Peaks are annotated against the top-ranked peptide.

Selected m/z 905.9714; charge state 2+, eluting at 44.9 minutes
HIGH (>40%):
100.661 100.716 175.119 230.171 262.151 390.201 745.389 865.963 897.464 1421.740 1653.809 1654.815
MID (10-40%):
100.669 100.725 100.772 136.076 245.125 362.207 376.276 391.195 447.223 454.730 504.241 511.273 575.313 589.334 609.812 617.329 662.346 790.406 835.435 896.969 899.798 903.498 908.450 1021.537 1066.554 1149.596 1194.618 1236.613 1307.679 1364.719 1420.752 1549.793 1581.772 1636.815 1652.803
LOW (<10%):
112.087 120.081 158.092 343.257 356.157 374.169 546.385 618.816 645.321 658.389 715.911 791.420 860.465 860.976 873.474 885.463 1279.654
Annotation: 175.119 = y1 +R, 262.151 = y2 +S, 391.195 = y3 +E, 575.313 = y5 +AI, 662.346 = y6 +S, 790.406 = y7 +Q, 903.498 = y8 +L, 1066.554 = y9 +Y, 1194.618 = y10 +Q, 1364.719 = y12 +GI, 1421.740 = y13 +G, 390.201 = b1 +[TMT6plex]-C[Carbamidomethyl], 447.223 = b2 +G, 504.241 = b3 +G, 617.329 = b4 +I, 745.389 = b5 +Q, 908.450 = b6 +Y, 1021.537 = b7 +L, 1149.596 = b8 +Q, 1420.752 = b11 +SAI, 1549.793 = b12 +E, 1636.815 = b13 +S, 158.092 = y1-NH3, 245.125 = y2-NH3, 374.169 = y3-NH3, 645.321 = y6-NH3, 362.207 = a1, 589.334 = a4, 896.969 = precursor-H2O++, 897.464 = precursor-NH3++, 112.087 = immonium R-NH3, 136.076 = immonium Y, 230.171 = cleaved tag
Rank 1: [TMT6plex]-C[Carbamidomethyl]GGIQYLQSAIESR
Certainty: firm, 99%
Modified residues: a TMT 6/10/11-plex tag on the N-terminus and carbamidomethylation on C1; Chemical formula: C74[13C]4H128N21[15N]O25S; Monoisotopic mass: 1809.9246 Da; Precursor mass error: +2.0 ppm; Share of listed intensity explained: 62%; Cleavages seen: 12 of 13; Order taken from the database: A10-I11

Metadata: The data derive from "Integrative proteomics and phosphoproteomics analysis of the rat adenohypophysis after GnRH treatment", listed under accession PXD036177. Sample: Rattus norvegicus. Recorded for this sample: material: adenohypophysis; multiplexed conditions: negative control and GnRH (gonadorelin) treated. The proteins were cleaved with trypsin. Acquisition details: instrument Q Exactive HF, fragmentation HCD.